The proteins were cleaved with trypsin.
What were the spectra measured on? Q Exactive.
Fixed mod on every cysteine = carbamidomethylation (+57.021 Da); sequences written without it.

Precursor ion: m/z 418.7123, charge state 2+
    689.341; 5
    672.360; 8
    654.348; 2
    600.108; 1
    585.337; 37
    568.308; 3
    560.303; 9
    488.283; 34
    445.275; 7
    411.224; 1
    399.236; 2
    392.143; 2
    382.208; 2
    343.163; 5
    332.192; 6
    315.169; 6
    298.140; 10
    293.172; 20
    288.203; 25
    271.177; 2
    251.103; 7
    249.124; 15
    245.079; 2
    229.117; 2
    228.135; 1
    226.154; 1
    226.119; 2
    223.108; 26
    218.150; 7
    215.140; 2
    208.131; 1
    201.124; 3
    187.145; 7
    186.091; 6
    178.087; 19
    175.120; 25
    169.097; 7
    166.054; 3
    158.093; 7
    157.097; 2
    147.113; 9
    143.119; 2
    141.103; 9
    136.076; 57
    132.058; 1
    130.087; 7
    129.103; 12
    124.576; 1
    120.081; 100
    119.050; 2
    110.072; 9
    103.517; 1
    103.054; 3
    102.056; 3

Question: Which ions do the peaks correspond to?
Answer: 147.113 y1 +K, 218.150 y2 +A, 332.192 y3 +N, 445.275 y4 +L, 560.303 y5 +D, 689.341 y6 +E, 392.143 b3 +FED, 129.103 y1-H2O, 130.087 y1-NH3, 201.124 y2-NH3, 315.169 y3-NH3, 249.124 a2, 343.163 internal DLN, 102.056 imm. E, 120.081 imm. F

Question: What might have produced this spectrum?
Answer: FEDLNAK (confidence 99%)

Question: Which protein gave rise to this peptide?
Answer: non-chaperonin molecular chaperone ATPase (hsp70-2, Q7RW06), residues 277 to 283.

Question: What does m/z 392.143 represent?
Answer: For m/z 392.143, the assignment is b3: the first 3 residues (FED), charge 1+.